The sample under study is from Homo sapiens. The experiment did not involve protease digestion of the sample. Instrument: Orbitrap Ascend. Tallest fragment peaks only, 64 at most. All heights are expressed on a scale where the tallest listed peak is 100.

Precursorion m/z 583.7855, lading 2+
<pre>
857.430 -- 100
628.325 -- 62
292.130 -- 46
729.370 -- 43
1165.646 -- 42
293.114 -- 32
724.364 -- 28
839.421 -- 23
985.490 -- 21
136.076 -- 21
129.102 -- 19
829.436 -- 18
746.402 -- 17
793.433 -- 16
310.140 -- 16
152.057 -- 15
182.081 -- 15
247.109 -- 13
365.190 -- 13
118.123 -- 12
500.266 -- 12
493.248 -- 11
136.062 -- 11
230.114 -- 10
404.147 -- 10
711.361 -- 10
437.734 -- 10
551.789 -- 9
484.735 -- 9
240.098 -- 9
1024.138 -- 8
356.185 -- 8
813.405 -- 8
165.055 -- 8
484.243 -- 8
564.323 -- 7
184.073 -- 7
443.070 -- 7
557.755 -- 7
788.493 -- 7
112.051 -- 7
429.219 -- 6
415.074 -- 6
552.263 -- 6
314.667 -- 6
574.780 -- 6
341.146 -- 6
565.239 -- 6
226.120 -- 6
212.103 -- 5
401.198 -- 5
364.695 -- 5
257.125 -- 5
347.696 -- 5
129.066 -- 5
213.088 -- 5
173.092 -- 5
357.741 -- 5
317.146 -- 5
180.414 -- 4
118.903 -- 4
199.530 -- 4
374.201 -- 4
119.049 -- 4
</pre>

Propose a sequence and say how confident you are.
M(+15.99)PRVQTQQY
Estimated confidence: confident, 99%

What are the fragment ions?
- 182.081: y1
- 310.140: y2
- 401.198: b3
- 500.266: b4
- 628.325: b5
- 314.667: b5^2+
- 729.370: b6
- 365.190: b6^2+
- 857.430: b7
- 429.219: b7^2+
- 985.490: b8
- 493.248: b8^2+
- 292.130: y2-18
- 293.114: y2-17
- 564.323: b5-64
- 711.361: b6-18
- 356.185: b6-18^2+
- 793.433: b7-64
- 839.421: b7-18
- 484.243: b8-18^2+
- 484.735: b8-17^2+
- 829.436: a7
- 551.789: precursor-64^2+
- 574.780: precursor-18^2+
- 212.103: int(QT-18)
- 230.114: int(QT)
- 257.125: int(QQ)
- 136.076: immonium Y

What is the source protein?
Protein transport protein Sec31A (SEC31A, O94979), residues 823 to 831.

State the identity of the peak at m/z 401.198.
m/z 401.198 corresponds to b3, i.e. the first 3 residues (MPR), charge 1+.

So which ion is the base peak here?
At m/z 857.430 the ion is b7, which denotes the first 7 residues (MPRVQTQ), charge 1+.